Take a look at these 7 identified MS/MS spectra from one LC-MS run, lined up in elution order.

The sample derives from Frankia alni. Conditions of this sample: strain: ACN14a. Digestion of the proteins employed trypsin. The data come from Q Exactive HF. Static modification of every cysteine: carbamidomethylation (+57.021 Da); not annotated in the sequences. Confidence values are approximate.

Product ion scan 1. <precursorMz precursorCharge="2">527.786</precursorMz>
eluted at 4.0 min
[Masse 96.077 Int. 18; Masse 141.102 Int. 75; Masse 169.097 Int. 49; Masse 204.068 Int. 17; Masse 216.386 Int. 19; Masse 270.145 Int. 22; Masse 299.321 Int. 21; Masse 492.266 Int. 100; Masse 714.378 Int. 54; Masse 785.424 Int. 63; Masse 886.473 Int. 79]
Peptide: APTAAQDRPK
Confidence in the match: 90%
Chemical formula: C44H75N15O15
Matched intensity: 75%
Source protein: Peptidyl-prolyl cis-trans isomerase (fkpA, Q0RB00)
Peak assignments:
- 492.266: y9++
- 886.473: y8
- 141.102: a2
- 785.424: y7
- 169.097: b2
- 270.145: b3

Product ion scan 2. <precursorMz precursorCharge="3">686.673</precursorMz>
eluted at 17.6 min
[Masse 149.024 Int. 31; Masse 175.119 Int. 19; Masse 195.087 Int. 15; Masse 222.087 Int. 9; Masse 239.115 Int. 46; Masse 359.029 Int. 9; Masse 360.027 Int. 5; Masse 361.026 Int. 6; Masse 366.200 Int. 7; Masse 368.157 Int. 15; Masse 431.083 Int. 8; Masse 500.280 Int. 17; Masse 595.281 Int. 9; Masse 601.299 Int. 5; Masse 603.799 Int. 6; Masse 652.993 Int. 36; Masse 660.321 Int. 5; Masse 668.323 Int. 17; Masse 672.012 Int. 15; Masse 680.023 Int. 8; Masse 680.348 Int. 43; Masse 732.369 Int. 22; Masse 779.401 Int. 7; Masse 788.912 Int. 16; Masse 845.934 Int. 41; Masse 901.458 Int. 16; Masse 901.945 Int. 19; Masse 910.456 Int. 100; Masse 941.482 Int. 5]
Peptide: THENLKEAFAGESQANRR
Confidence in the match: 90%
Chemical formula: C85H136N30O30
Matched intensity: 66%
Source protein: Rubrerythrin (Rr) (FRAAL5116, Q0RFI7)
Peak assignments:
- 910.456: y16++
- 239.115: b2
- 845.934: y15++
- 652.993: y17+++
- 732.369: y13++
- 175.119: y1
- 901.945: y16-NH3++
- 668.323: y12++
- 788.912: y14++
- 901.458: y16-H2O++
- 368.157: b3
- 595.281: b5
- 366.200: y6++
- 603.799: y11++

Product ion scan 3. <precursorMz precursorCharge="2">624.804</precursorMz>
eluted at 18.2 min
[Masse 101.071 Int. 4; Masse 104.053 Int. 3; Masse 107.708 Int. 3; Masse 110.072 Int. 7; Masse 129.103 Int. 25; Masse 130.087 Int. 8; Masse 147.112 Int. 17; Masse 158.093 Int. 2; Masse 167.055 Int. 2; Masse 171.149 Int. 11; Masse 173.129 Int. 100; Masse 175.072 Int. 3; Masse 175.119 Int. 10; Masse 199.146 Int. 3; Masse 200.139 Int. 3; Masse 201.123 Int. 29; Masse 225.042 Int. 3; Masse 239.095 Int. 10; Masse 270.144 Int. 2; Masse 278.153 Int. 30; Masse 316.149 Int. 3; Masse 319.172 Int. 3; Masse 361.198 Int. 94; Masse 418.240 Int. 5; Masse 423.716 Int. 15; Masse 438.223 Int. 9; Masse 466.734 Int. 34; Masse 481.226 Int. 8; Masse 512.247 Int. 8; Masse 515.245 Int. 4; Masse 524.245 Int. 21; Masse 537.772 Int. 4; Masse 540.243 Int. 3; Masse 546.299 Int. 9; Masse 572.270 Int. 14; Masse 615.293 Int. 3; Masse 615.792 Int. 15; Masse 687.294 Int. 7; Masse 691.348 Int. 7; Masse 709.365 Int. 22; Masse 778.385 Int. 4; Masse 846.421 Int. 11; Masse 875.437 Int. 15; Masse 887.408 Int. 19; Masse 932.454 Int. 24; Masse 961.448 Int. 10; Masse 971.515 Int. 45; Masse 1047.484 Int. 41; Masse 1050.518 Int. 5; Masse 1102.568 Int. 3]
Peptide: SSIDHYQVGSR
Confidence in the match: 99%
Chemical formula: C52H81N17O19
Matched intensity: 21%
Source protein: Uncharacterized protein (FRAAL6041, Q0RD09)
Peak assignments:
- 709.365: y6
- 615.792: parent-H2O++
- 423.716: y7++
- 846.421: y7
- 175.119: y1
- 961.448: y8
- 546.299: y5
- 512.247: a5
- 481.226: y8++
- 110.072: Imm-H
- 691.348: y6-H2O
- 418.240: y4
- 537.772: y9++
- 101.071: Imm-Q
- 319.172: y3
- 540.243: b5
- 316.149: internal SID
- 175.072: b2
- 158.093: y1-NH3
- 270.144: b3-H2O

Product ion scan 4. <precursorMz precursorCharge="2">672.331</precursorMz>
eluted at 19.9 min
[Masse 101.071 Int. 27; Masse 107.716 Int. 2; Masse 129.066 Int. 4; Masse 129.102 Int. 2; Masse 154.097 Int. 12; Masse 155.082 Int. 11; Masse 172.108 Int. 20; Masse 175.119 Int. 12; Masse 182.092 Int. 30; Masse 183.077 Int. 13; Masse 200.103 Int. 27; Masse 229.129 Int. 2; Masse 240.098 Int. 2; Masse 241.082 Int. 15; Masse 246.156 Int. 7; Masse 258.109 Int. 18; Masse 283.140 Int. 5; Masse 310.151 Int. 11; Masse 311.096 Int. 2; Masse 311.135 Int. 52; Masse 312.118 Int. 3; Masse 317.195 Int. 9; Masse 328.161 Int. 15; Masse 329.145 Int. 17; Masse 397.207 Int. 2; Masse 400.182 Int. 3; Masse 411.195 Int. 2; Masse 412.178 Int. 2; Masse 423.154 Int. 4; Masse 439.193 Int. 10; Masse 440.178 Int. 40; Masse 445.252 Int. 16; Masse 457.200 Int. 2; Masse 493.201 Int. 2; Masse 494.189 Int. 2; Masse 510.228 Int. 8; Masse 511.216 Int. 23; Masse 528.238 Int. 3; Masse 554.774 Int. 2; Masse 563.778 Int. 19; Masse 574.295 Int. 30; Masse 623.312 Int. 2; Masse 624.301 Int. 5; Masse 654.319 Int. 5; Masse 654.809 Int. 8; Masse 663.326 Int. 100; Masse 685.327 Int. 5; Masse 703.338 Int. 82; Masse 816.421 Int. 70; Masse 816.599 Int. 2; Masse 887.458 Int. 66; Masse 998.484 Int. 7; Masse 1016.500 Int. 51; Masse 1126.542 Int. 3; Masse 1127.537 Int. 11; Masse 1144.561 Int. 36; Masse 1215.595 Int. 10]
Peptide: QAQEAIEEQAAR
Confidence in the match: 99%
Chemical formula: C54H90N18O22
Matched intensity: 91%
Source protein: Small ribosomal subunit protein uS2 (rpsB, Q0RDQ4)
Peak assignments:
- 663.326: parent-H2O++
- 703.338: y6
- 816.421: y7
- 887.458: y8
- 311.135: b3-NH3
- 1016.500: y9
- 440.178: b4-NH3
- 1144.561: y10
- 574.295: y5
- 182.092: b2-H2O
- 200.103: b2
- 101.071: a1
- 511.216: b5-NH3
- 172.108: a2
- 563.778: y10-H2O++
- 258.109: internal QE
- 329.145: internal AQE
- 445.252: y4
- 328.161: b3
- 183.077: b2-NH3
- 175.119: y1
- 1127.537: y10-NH3
- 310.151: b3-H2O
- 439.193: b4-H2O
- 1215.595: y11
- 317.195: y3
- 510.228: b5-H2O
- 246.156: y2
- 998.484: y9-H2O
- 685.327: y6-H2O
- 624.301: b6-NH3
- 528.238: b5
- 1126.542: y10-H2O
- 400.182: internal AQEA
- 457.200: b4
- 623.312: b6-H2O
- 229.129: y2-NH3
- 240.098: internal QE-H2O

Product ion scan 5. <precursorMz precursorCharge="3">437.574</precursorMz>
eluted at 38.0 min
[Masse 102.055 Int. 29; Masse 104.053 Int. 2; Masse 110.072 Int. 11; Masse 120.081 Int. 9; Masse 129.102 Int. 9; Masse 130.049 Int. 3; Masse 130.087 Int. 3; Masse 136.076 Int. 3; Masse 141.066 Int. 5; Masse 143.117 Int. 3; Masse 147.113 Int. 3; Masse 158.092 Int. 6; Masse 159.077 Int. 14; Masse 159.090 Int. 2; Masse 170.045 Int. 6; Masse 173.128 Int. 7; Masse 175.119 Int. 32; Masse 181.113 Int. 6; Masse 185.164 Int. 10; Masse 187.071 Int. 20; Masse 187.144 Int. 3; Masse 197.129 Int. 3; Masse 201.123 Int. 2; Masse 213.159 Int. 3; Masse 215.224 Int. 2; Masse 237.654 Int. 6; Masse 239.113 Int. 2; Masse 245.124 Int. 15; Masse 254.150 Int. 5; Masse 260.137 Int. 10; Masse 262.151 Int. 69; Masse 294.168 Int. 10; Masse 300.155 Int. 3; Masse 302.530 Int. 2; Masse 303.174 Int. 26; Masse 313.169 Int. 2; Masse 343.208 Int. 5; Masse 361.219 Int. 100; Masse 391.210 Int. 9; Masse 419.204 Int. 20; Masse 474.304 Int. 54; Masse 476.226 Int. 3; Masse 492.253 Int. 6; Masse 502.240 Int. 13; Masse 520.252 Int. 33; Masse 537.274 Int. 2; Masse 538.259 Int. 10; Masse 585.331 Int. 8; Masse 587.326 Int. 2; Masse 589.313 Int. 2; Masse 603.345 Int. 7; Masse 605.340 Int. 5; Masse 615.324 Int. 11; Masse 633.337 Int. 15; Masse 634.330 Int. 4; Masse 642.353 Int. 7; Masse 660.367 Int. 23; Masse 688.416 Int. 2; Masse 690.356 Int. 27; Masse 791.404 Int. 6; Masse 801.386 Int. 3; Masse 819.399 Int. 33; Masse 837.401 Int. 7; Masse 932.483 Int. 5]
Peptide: EGIHTIGELVSR
Confidence in the match: 99%
Chemical formula: C56H95N17O19
Matched intensity: 76%
Source protein: DNA-directed RNA polymerase subunit alpha (rpoA, Q0RRP3)
Peak assignments:
- 361.219: y3
- 262.151: y2
- 474.304: y4
- 520.252: b5-H2O
- 819.399: b8-H2O
- 175.119: y1
- 102.055: a1
- 690.356: b7-H2O
- 660.367: y6
- 187.071: b2
- 419.204: b8++
- 245.124: y2-NH3
- 633.337: b6-H2O
- 159.077: a2
- 110.072: Imm-H
- 185.164: internal LV-CO
- 538.259: b5
- 585.331: y5-H2O
- 642.353: y6-H2O
- 603.345: y5
- 837.401: b8
- 181.113: y3++
- 237.654: y4++
- 158.092: y1-NH3
- 343.208: y3-H2O
- 932.483: b9-H2O
- 213.159: internal LV
- 300.155: b3
- 239.113: internal HT

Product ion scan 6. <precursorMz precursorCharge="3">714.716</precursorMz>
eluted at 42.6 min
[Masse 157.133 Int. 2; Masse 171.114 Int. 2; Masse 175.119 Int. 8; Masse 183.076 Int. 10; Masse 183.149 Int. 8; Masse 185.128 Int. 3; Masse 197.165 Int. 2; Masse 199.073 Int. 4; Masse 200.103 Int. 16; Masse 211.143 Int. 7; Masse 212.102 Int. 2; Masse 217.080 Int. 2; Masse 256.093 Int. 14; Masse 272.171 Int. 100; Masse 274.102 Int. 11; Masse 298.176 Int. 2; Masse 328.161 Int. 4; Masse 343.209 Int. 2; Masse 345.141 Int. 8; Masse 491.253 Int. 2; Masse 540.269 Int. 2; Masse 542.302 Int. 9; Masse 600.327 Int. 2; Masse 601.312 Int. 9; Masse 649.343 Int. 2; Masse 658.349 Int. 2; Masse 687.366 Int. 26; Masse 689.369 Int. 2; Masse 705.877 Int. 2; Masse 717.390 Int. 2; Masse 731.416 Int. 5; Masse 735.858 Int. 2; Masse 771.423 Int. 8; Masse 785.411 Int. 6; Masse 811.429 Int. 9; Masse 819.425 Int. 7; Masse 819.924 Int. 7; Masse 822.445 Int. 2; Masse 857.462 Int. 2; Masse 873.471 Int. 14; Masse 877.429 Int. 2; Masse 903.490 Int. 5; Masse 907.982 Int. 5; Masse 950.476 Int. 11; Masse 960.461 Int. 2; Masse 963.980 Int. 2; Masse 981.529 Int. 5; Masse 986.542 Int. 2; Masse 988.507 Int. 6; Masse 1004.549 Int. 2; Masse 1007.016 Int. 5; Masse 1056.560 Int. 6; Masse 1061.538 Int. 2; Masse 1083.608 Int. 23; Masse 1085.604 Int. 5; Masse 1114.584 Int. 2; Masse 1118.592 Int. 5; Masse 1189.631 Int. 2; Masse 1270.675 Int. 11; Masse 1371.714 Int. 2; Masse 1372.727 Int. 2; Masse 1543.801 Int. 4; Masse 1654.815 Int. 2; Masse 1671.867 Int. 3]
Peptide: AQQTATPIAAAHGLPVEVDPR
Confidence in the match: 99%
Chemical formula: C93H152N28O30
Matched intensity: 46%
Source protein: Probable phosphoglycerate mutase (Phosphoglyceromutase) (PGAM) (FRAAL0998, Q0RS02)
Peak assignments:
- 272.171: y2
- 200.103: b2
- 183.076: b2-NH3
- 811.429: b8
- 771.423: y15++
- 175.119: y1
- 183.149: internal PI-CO
- 819.924: b17-H2O++
- 211.143: internal PI
- 981.529: y9
- 1118.592: y10
- 907.982: y18++
- 328.161: b3
- 185.128: internal IA
- 1189.631: y11
- 705.877: b15-H2O++
- 540.269: internal PVEVD
- 171.114: internal GL
- 157.133: internal IA-CO
- 857.462: y17++
Probable second peptide in the scan: DTGAPISVPVGDATK/2 at m/z 714.37, with b2 217.080, b3 274.102, b4 345.141, y7 687.366, y9 873.471, y11 1083.608

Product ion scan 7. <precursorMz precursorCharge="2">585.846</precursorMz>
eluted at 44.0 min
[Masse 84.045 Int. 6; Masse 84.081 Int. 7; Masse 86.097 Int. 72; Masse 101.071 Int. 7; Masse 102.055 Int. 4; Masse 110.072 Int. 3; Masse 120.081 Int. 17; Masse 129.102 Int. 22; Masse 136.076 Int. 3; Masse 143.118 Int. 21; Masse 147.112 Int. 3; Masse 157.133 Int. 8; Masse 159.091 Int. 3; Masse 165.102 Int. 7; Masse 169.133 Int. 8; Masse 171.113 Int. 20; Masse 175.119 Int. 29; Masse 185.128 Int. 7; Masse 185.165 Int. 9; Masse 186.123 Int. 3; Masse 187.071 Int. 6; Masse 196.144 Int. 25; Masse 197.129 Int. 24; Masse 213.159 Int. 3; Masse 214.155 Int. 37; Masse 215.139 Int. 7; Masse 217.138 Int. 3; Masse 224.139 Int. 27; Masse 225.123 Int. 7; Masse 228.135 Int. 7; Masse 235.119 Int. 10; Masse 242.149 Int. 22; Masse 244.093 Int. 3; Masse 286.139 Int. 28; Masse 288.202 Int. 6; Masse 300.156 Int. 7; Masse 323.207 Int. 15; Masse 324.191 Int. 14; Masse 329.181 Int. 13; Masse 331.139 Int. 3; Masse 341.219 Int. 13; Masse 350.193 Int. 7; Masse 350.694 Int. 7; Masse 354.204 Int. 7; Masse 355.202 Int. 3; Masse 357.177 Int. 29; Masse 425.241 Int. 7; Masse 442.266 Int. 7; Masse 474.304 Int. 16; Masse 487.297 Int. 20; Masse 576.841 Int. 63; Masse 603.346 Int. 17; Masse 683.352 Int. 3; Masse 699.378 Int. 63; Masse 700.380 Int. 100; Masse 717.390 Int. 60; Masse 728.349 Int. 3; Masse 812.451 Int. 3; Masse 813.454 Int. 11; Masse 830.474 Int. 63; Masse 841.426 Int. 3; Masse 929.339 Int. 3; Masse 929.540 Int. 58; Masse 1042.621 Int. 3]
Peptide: QLVLNESVIR
Confidence in the match: 99%
Chemical formula: C51H91N15O16
Matched intensity: 61%
Source protein: Small ribosomal subunit protein bS6 (rpsF, Q0RAR4)
Peak assignments:
- 86.097: Imm-L/I
- 576.841: parent-H2O++
- 830.474: y7
- 699.378: y6-H2O
- 717.390: y6
- 929.540: y8
- 214.155: a2
- 175.119: y1
- 357.177: internal LNE
- 224.139: b2-H2O
- 242.149: b2
- 603.346: y5
- 474.304: y4
- 323.207: b3-H2O
- 324.191: b3-NH3
- 341.219: b3
- 813.454: y7-NH3
- 185.165: internal LV-CO
- 101.071: a1
- 228.135: internal LN
- 225.123: b2-NH3
- 350.193: y6-H2O++
- 288.202: y2
- 84.045: Imm-E-H2O
- 102.055: Imm-E
- 244.093: internal NE
- 213.159: internal LV
- 1042.621: y9